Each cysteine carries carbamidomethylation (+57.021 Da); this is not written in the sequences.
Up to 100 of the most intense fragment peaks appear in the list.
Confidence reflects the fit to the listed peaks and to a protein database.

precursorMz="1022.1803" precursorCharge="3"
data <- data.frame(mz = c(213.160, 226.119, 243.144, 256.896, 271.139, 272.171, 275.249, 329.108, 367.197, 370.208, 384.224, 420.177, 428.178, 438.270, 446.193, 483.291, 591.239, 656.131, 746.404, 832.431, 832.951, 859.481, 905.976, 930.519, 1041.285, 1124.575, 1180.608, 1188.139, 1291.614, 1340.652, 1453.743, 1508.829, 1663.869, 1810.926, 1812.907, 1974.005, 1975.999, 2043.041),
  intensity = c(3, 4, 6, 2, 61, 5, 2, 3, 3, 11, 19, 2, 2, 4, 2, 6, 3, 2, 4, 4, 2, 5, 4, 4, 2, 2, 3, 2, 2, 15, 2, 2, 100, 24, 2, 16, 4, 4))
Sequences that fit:
- GNVIVYGDSSVYFPLLCSYALSVCKPR (near certain, 99%)
Mods: only the fixed ones
Error: -0.2 ppm
Share of listed intensity explained: 83%
Bonds covered: 13 of 26
Source protein: Deoxyhypusine synthase (dys1, A0A060HMS3)
Residues: 378-404
Residues whose order the peaks leave open: G1-V3, Y6-V11, P14-L15, S18-Y19, S22-K25, P26-R27
Ions assigned: internal VI (213.160); a3 (243.144); b3 (271.139); y2 (272.171); b4-17 (367.197); b4 (384.224); b5 (483.291); y6 (746.404); y14^2 (832.431); y7 (859.481); y15^2 (905.976); y8 (930.519); y10 (1180.608); y22^2 (1291.614); y11 (1340.652); y12 (1453.743); y14 (1663.869); y15 (1810.926); y16 (1974.005)

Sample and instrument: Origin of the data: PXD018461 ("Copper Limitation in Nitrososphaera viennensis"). Sample: Nitrososphaera viennensis EN76. Recorded for this sample: strain: EN76; material: cells; treatment: copper limitation (TETA chelator); time: 13 days; extract: TRIzol protein extract. Digestion of the proteins employed trypsin. MS used: Q Exactive Plus. Where isotope peaks gave a fragment's charge, it was converted to its singly charged m/z.